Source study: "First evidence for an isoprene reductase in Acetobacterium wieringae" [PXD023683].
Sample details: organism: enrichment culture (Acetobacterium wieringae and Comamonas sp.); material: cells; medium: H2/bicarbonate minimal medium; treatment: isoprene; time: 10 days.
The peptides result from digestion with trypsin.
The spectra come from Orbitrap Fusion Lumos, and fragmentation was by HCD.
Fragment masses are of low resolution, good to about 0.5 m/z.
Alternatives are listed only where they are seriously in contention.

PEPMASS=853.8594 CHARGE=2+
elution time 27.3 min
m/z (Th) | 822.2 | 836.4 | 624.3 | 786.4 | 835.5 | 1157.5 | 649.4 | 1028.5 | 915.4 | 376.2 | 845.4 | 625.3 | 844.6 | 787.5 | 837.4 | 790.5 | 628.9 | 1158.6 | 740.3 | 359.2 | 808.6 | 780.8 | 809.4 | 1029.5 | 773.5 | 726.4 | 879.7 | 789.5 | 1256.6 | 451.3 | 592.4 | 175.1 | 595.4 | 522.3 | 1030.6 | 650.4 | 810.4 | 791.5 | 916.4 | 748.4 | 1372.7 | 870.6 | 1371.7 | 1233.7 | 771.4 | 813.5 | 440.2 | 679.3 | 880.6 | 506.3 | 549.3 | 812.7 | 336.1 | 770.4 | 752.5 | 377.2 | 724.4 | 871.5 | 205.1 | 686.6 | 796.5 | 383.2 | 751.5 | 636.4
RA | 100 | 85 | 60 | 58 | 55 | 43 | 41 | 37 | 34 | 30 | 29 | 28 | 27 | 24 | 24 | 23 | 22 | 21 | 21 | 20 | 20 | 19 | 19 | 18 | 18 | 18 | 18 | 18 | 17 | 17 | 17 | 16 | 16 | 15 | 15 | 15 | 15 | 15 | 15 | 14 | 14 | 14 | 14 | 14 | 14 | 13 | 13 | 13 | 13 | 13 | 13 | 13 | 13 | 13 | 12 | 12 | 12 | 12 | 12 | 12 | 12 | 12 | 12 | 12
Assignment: M[+15.9949]GMDVELEHGTDNSR, probability 0.95
Formula: C66H107N21O28S2
Calculated mass: 1705.7036 Da
Share of listed intensity explained: 38%
Backbone bonds with an ion: 11 of 14
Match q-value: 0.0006
Neutral mass: 1705.704 Da
Order taken from the database: M1-G2, T11-D12, N13-S14
Assigned peaks:
ion	m/z
y1	175.1
b2	205.1
b3	336.1
y3-NH3	359.2
y3	376.2
b4	451.3
a5	522.3
y5	592.4
y11++	628.9
y6	649.4
y6 13C	650.4
b6	679.3
y12++	686.6
y7	786.4
y7 13C	787.5
y8	915.4
y8 13C	916.4
y9	1028.5
y9 13C	1029.5
y10	1157.5
y10 13C	1158.6
y11	1256.6
y12	1371.7
y12 13C	1372.7